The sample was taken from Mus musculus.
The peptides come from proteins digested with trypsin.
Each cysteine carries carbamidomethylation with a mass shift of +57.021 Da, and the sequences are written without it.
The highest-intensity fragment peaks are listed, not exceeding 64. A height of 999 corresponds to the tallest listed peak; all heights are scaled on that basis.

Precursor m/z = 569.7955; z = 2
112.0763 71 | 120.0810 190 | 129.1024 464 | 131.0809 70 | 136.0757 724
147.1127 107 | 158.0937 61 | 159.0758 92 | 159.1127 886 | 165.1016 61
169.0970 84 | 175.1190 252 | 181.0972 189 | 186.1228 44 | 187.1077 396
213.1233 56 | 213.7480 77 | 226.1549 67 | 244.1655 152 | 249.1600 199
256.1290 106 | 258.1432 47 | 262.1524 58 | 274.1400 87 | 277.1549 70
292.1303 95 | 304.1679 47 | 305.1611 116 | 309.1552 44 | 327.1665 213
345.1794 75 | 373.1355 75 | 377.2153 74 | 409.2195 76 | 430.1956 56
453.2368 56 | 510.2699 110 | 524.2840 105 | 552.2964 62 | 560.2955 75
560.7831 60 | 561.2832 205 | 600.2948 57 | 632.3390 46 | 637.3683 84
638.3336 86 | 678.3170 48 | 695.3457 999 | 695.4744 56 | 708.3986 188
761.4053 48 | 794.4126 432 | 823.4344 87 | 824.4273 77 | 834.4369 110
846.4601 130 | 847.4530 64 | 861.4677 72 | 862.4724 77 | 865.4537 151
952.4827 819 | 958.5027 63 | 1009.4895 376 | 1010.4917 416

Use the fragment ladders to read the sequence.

The precursor, m/z 569.7955 with charge state 2+, has neutral mass 1137.576 Da.

The y series goes from the C-terminus, and its starting value is water plus a proton (19.018):
y1 175.1190: +156.1012 = R
y2 262.1524: +87.0334 = S
y3 409.2195: +147.0671 = F
y4 510.2699: +101.0504 = T
y5 638.3336: +128.0637 = Q
y6 695.3457: +57.0121 = G
y7 794.4126: +99.0669 = V
y8 865.4537: +71.0411 = A
y9 952.4827: +87.0290 = S
Subtract the last y ion from the whole peptide (MH+): 186.10 = maybe S + V; order not shown

For the b series, read from the N-terminus and start from a proton (1.007):
b2 187.1077: +186.1004 = maybe S + V; order not shown
b3 274.1400: +87.0323 = S
b4 345.1794: +71.0394 = A

The steps fix (186.1004 Da)SAVGQTFSR, where a mass stands for residues that they leave open.

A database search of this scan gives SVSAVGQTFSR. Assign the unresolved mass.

- SV: calculated 186.100, observed 186.1004
The whole peptide comes to 1137.578 Da, against 1137.576 measured.

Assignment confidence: very strong
Explained peaks: 695.35 (y6), 159.11 (a2), 952.48 (y9), 794.41 (y7), 187.11 (b2), 175.12 (y1), 327.17 (b4-H2O), 561.28 (parent-NH3^2), 120.08 (imm. F), 865.45 (y8), 510.27 (y4), 256.13 (b3-H2O), 159.08 (int. SA), 274.14 (b3), 638.33 (y5), 169.10 (b2-H2O), 409.22 (y3), 345.18 (b4), 131.08 (int. SA-CO), 847.45 (y8-H2O), 158.09 (y1-NH3), 560.78 (parent-H2O^2), 262.15 (y2), 678.32 (y6-NH3), 258.14 (int. VSA)